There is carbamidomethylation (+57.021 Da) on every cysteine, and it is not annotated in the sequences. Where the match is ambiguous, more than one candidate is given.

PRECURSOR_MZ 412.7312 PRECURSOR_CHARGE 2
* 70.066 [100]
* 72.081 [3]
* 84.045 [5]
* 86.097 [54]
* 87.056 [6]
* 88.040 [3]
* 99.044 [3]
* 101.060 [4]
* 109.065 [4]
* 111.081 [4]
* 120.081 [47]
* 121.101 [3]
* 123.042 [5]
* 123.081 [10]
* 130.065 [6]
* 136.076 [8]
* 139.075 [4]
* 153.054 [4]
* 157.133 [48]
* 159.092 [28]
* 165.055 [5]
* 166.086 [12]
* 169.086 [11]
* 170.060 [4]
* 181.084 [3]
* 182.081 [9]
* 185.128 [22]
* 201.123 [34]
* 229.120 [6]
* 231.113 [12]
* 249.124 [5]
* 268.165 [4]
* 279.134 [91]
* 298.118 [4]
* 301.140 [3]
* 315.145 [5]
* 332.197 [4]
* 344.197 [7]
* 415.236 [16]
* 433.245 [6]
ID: ALFTIPY 0.95
Mods: none; Elemental formula: C42H61N7O10; Monoisotopic mass: 823.4480 Da; Error: -0.2 ppm; Backbone bonds with an ion: 5 of 6; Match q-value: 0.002; Taxon: Giardia intestinalis; Precursor neutral mass: 823.448 Da; Termini: one end was not made by the enzyme
Interpreted peaks:
* 70.066 [100] <imm. P>
* 72.081 [3] <?>
* 84.045 [5] <?>
* 86.097 [54] <imm. L/I>
* 87.056 [6] <?>
* 88.040 [3] <?>
* 99.044 [3] <?>
* 101.060 [4] <?>
* 109.065 [4] <?>
* 111.081 [4] <?>
* 120.081 [47] <imm. F>
* 121.101 [3] <?>
* 123.042 [5] <?>
* 123.081 [10] <?>
* 130.065 [6] <?>
* 136.076 [8] <imm. Y>
* 139.075 [4] <?>
* 153.054 [4] <?>
* 157.133 [48] <a2>
* 159.092 [28] <?>
* 165.055 [5] <?>
* 166.086 [12] <?>
* 169.086 [11] <?>
* 170.060 [4] <?>
* 181.084 [3] <?>
* 182.081 [9] <y1>
* 185.128 [22] <b2>
* 201.123 [34] <?>
* 229.120 [6] <?>
* 231.113 [12] <FT-H2O internal>
* 249.124 [5] <FT internal>
* 268.165 [4] <?>
* 279.134 [91] <y2>
* 298.118 [4] <?>
* 301.140 [3] <?>
* 315.145 [5] <?>
* 332.197 [4] <b3>
* 344.197 [7] <?>
* 415.236 [16] <b4-H2O>
* 433.245 [6] <b4>

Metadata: The sample under study is from Giardia lamblia ATCC 50803. Proteomic comparison of two UV-mutagenesis-derived, in vitro selected metronidazole-resistant Giardia intestinalis lines (M1, M2) and a spontaneous sensitive revertant (M1NR) with their parental line WB-C6, to find changes underlying metronidazole resistance. Four replicates per line were grown without metronidazole; M1 was also grown with 20 µM metronidazole. Experimental condition: material: trophozoite cells; medium: TYI-S-33; strain: WB-C6; genotype: parental, metronidazole sensitive. The digestion used trypsin. Instrument used: Q Exactive Plus. Fragmentation used: HCD.